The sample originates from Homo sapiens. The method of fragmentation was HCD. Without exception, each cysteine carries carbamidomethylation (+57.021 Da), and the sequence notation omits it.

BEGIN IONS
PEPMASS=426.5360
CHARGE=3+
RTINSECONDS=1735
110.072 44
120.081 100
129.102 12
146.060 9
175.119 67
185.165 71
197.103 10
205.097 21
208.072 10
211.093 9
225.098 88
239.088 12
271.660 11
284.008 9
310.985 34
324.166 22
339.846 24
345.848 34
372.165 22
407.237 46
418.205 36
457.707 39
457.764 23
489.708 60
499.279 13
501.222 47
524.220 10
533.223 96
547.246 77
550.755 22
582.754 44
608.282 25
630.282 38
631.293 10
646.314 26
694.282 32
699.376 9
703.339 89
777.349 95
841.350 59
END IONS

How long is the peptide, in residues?
10 residues in total.

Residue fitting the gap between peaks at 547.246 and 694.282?
Gap 147.036: methionine (M) with oxidation, residue mass 147.035.

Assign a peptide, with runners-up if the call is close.
  LVSHFM[+15.9949]ENER (confident, 99%)

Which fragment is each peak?
Imm-H = 110.072 | Imm-F = 120.081 | y1+ = 175.119 | a2+ = 185.165 | internal SH-CO = 197.103 | internal SH = 225.098 | internal VSH = 324.166 | internal SHF = 372.165 | y3+ = 418.205 | y7-CH4SO++ = 457.707 | y7++ = 489.708 | y8-CH4SO++ = 501.222 | y8-H2O++ = 524.220 | y8++ = 533.223 | y4+ = 547.246 | y9-CH4SO++ = 550.755 | y9++ = 582.754 | y5-CH4SO+ = 630.282 | y5+ = 694.282 | y6-CH4SO+ = 777.349 | y6+ = 841.350

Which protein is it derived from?
Ephexin-1 (NGEF, Q8N5V2), residues 295 to 304.